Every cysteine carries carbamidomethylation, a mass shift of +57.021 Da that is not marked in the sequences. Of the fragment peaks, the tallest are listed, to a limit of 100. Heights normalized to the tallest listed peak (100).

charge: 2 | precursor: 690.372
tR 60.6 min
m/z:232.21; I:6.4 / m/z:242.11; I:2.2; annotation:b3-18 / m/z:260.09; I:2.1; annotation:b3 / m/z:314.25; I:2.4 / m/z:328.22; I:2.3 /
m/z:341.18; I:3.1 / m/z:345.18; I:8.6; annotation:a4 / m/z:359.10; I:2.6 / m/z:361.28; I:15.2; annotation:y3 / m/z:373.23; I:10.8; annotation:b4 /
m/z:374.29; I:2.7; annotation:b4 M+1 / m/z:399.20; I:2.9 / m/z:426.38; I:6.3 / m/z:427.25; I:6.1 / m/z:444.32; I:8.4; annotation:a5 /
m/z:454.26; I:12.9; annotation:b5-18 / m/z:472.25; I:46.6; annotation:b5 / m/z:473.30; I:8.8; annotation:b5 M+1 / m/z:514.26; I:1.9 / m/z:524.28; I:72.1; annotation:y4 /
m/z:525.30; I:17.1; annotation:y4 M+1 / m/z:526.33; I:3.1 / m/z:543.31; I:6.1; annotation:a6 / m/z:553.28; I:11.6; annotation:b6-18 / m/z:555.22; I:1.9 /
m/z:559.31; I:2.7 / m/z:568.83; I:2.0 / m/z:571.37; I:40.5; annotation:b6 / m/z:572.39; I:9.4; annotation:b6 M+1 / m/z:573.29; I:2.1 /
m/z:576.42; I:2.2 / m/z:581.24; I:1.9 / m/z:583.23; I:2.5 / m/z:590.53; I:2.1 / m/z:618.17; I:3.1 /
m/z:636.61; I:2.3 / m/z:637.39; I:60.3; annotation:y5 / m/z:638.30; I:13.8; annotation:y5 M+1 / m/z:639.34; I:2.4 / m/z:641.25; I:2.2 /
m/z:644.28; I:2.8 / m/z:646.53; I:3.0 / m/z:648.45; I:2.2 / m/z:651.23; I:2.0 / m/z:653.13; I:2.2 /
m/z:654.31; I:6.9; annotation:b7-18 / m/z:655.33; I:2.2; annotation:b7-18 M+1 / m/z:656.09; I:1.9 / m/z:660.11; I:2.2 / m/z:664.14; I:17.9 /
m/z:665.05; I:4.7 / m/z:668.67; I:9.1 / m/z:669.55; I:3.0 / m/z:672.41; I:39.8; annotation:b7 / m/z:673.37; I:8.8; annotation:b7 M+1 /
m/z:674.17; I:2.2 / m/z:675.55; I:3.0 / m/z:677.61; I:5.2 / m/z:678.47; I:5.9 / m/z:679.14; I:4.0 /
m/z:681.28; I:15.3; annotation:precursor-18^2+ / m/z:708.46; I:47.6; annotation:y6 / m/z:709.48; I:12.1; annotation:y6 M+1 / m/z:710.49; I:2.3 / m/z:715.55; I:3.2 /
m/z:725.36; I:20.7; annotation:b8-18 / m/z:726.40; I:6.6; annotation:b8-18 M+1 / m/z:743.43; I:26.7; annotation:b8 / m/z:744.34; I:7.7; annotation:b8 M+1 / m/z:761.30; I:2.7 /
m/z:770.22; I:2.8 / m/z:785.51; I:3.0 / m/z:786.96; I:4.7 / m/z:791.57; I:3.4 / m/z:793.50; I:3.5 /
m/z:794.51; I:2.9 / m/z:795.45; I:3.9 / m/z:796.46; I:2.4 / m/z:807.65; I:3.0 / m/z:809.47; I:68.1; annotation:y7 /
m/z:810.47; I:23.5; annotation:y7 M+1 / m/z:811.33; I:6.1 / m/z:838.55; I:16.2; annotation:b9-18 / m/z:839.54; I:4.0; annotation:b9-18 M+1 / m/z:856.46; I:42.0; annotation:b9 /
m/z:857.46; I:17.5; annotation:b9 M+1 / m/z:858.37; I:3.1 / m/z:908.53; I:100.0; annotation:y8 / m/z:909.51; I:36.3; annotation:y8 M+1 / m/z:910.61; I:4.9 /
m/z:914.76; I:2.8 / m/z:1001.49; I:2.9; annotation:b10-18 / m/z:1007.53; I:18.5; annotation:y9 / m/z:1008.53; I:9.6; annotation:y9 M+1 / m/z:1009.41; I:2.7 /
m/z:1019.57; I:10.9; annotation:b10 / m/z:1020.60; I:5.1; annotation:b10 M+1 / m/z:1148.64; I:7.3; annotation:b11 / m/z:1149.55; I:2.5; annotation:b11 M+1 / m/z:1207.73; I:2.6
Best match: GSDLVVTAIYEGR
Confidence in the match: very high
Mods: none
Theoretical neutral mass: 1378.7092 Da
Matched intensity: 82%
Backbone bonds with an ion: 9 of 12

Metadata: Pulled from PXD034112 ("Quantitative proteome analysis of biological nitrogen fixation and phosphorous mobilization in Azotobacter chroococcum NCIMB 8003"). Conditions of this sample: organism: Azotobacter chroococcum; strain: NCIMB 8003; material: cells. Peptides were generated by digestion with trypsin. Measured on Orbitrap Fusion (CID). Fragment tolerance: 0.5 m/z.